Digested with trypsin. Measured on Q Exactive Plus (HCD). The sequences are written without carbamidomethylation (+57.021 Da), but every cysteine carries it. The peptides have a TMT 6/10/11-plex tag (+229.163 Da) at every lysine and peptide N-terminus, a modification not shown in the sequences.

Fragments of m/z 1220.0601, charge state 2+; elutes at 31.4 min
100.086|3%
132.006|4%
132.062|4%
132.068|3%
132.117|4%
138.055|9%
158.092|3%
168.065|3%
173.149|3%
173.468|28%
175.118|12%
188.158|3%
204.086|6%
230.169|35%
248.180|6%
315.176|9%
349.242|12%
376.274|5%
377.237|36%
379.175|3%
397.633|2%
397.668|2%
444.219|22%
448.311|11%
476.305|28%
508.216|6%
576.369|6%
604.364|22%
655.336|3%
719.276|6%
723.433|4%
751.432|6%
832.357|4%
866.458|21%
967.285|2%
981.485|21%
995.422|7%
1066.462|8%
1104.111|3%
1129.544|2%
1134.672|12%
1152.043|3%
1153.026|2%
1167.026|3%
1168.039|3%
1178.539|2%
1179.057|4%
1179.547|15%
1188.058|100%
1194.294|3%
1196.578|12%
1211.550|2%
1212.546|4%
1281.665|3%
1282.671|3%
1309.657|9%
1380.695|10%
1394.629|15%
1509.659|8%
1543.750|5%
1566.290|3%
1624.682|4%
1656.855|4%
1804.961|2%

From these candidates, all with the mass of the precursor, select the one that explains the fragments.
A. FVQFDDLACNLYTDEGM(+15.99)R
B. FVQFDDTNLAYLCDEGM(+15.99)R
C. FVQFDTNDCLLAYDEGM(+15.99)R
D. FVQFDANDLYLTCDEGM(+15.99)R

Option: B; peptide: FVQFDDTNLAYLCDEGM(+15.99)R. Matching the b and y ions to the spectrum gives 9 for A, 14 for B, 9 for C and 9 for D.

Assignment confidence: secure
Matched peaks: 175.118 = y1 +R | 379.175 = y3 +GM(+15.99) | 508.216 = y4 +E | 377.237 = b1 +F | 476.305 = b2 +V | 604.364 = b3 +Q | 751.432 = b4 +F | 866.458 = b5 +D | 981.485 = b6 +D | 1196.578 = b8 +TN | 1309.657 = b9 +L | 1380.695 = b10 +A | 1543.750 = b11 +Y | 1656.855 = b12 +L | 158.092 = y1-NH3 | 315.176 = y3-CH4SO | 444.219 = y4-CH4SO | 719.276 = y6-CH4SO | 832.357 = y7-CH4SO | 995.422 = y8-CH4SO | 1066.462 = y9-CH4SO | 1394.629 = y12-CH4SO | 1509.659 = y13-CH4SO | 1624.682 = y14-CH4SO | 1179.547 = b8-NH3 | 349.242 = a1 | 448.311 = a2 | 576.369 = a3 | 723.433 = a4 | 1281.665 = a9 | 1188.058 = parent-CH4SO++ | 1211.550 = parent-NH3++ | 230.169 = whole tag | 1282.671 = a9 isotope